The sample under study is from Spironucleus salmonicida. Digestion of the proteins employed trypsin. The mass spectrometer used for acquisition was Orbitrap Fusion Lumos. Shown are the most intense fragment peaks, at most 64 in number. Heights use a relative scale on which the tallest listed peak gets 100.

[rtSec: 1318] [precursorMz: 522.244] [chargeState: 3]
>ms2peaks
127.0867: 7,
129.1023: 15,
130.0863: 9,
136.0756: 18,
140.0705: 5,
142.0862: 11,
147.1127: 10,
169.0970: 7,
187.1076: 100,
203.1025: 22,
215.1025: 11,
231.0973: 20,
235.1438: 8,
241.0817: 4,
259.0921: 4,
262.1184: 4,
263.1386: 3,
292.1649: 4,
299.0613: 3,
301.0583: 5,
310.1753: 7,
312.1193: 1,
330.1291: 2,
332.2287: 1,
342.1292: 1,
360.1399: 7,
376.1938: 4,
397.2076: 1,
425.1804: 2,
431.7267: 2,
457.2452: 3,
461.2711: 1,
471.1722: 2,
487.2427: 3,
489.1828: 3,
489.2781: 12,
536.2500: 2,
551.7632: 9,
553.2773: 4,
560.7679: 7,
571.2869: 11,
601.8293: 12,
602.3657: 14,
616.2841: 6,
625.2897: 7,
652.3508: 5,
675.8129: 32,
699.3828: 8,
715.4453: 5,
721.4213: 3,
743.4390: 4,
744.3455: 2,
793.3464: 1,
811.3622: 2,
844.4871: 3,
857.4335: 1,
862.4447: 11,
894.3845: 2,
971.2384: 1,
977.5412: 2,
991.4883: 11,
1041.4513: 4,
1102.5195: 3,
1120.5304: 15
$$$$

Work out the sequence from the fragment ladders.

The precursor sits at m/z 522.244 with charge 3+, so the neutral mass is 1563.710 Da.

Beginning at water plus a proton (19.018), read the y ions from the C-terminus:
y1 147.1127: +128.0949 = K
y2 310.1753: +163.0626 = Y
y3 457.2452: +147.0699 = F
y4 571.2869: +114.0417 = N
y5 699.3828: +128.0959 = K
y6 862.4447: +163.0619 = Y
y7 991.4883: +129.0436 = E
y8 1120.5304: +129.0421 = E
Last y -> MH+ (whole peptide): 444.19 = an unresolved gap

So far the sequence reads <gap 444.19>EEYKNFYK, with masses in place of the unread parts.

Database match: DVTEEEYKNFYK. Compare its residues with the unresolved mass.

DVTE accounts for the 444.19 gap (calc. 444.186).
Whole peptide: calculated 1563.709 Da, measured 1563.710.

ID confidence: very high, 99%
Peak identities: y1-H2O+ (129.1023); y1-NH3+ (130.0863); Imm-Y (136.0756); y1+ (147.1127); a2+ (187.1076); TE-CO internal (203.1025); b2+ (215.1025); TE internal (231.0973); EE-H2O internal (241.0817); EE internal (259.0921); NF internal (262.1184); y2-H2O+ (292.1649); y2+ (310.1753); TEE-H2O internal (342.1292); TEE internal (360.1399); NFY internal (425.1804); y6++ (431.7267); y3+ (457.2452); y7-H2O++ (487.2427); TEEE internal (489.1828); y8-H2O++ (551.7632); y4-H2O+ (553.2773); y8++ (560.7679); y4+ (571.2869); y9-H2O++ (616.2841); y9++ (625.2897); y10++ (675.8129); y5+ (699.3828); y6+ (862.4447); y7+ (991.4883); y8-H2O+ (1102.5195); y8+ (1120.5304)